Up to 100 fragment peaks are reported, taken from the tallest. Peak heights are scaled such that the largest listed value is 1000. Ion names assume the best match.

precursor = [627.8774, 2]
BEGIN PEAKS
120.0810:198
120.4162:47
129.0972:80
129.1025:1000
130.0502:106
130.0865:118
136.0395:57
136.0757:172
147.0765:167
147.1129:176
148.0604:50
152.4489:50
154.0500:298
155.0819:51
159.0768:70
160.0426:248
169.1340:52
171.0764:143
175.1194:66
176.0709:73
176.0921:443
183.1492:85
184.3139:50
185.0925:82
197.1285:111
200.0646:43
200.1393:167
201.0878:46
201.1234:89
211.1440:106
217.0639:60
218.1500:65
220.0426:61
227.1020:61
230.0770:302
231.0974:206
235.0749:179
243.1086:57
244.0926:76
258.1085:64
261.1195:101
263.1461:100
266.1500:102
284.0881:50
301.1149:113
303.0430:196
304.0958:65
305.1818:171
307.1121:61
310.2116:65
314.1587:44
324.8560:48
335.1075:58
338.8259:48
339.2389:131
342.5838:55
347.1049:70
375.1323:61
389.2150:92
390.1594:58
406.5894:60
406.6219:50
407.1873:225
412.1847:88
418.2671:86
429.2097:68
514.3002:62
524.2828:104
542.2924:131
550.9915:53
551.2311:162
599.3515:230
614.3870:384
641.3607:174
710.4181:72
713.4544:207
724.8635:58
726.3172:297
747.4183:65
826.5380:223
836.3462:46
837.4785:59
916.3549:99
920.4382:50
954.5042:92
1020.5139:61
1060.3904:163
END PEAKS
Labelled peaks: 147.1129 = y1; 218.1500 = y2; 305.1818 = y3; 418.2671 = y4; 614.3870 = y6; 713.4544 = y7; 826.5380 = y8; 230.0770 = b2; 301.1149 = b3; 429.2097 = b4; 542.2924 = b5; 641.3607 = b6; 837.4785 = b8; 129.1025 = y1-H2O; 130.0865 = y1-NH3; 200.1393 = y2-H2O; 201.1234 = y2-NH3; 284.0881 = b3-NH3; 412.1847 = b4-NH3; 524.2828 = b5-H2O; 514.3002 = a5; 310.2116 = int(LVP)
First choice: DNAKLVPVLSAK
Confidence in the match: very high, 99%
Formula: C56H99N15O17
Monoisotopic mass: 1253.7343 Da
Precursor mass error: +4.7 ppm
Share of listed intensity explained: 37%
Protein: Transaldolase (TALDO1, P37837)
Organism: Homo sapiens
Neutral mass: 1253.740 Da

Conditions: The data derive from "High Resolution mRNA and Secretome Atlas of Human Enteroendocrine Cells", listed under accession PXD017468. The material is from Homo sapiens. Sample conditions: material: organoid conditioned medium; treatment: forskolin; dose: 10 µM; time: 24 h secretion after 5 days differentiation; extract: 10 kDa filtrate, endogenous peptides. The protease here was trypsin. Acquired on Q Exactive HF with HCD.